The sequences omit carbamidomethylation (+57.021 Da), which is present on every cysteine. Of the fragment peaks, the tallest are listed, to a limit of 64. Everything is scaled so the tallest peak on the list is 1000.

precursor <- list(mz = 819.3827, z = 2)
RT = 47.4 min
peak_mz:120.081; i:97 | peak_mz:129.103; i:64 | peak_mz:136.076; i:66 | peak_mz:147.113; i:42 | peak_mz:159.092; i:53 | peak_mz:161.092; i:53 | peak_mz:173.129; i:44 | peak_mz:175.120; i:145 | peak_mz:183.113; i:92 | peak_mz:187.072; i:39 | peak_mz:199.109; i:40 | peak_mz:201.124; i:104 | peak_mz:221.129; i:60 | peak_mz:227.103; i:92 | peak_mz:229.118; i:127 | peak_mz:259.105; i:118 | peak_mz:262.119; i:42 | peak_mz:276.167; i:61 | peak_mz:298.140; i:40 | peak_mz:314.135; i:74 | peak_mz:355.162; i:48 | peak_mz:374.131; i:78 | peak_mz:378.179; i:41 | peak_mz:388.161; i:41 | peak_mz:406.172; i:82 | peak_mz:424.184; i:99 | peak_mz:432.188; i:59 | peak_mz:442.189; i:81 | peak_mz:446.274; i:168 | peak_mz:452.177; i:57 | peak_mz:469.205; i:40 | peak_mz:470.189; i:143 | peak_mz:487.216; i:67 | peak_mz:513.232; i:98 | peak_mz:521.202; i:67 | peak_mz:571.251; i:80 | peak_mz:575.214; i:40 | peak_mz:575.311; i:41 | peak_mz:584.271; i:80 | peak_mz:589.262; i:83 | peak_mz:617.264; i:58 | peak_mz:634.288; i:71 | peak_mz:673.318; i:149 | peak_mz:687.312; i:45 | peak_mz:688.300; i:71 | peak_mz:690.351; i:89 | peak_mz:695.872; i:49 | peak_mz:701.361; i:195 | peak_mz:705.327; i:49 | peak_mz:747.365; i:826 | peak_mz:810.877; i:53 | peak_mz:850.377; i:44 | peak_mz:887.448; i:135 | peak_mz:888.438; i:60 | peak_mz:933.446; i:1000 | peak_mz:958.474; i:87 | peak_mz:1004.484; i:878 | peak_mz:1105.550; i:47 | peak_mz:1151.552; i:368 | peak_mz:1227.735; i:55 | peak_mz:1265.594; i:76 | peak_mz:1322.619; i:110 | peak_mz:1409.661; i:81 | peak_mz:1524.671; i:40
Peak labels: 175.120 is y1 +R, 276.167 is y2 +T, 446.274 is y4 +GL, 575.311 is y5 +E, 690.351 is y6 +S[+27.9949], 747.365 is y7 +G, 933.446 is y8 +W, 1004.484 is y9 +A, 1151.552 is y10 +F, 1265.594 is y11 +N, 1322.619 is y12 +G, 1409.661 is y13 +S, 1524.671 is y14 +D, 229.118 is b2 +LD, 487.216 is b5 +SGN, 634.288 is b6 +F, 705.327 is b7 +A, 673.318 is y6-NH3, 298.140 is b3-H2O, 355.162 is b4-H2O, 469.205 is b5-H2O, 470.189 is b5-NH3, 617.264 is b6-NH3, 687.312 is b7-H2O, 688.300 is b7-NH3, 201.124 is a2, 810.877 is prec-NH3²⁺, 187.072 is EG internal, 259.105 is SGN internal, 262.119 is NF internal, 374.131 is DSGN internal, 406.172 is SGNF internal, 120.081 is immonium F, 159.092 is immonium W
Likeliest peptide: LDSGNFAWGS[+27.9949]EGLTR
ID confidence: good, 90%
PTMs: formylation on S10
Elemental formula: C71H104N20O25
Calculated mass: 1636.7481 Da
Explained intensity: 72%
Backbone bonds with an ion: 13 of 14
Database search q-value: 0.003
From protein: 40S ribosomal protein S8 (FUG_LOCUS541995, A0A2H3FSS2)
Protein's organism: Gibberella zeae

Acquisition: The material is from Fusarium graminearum. Sample conditions: extract: stress granule-enriched fraction. Protein digestion was performed with trypsin. For these measurements the instrument was Q Exactive.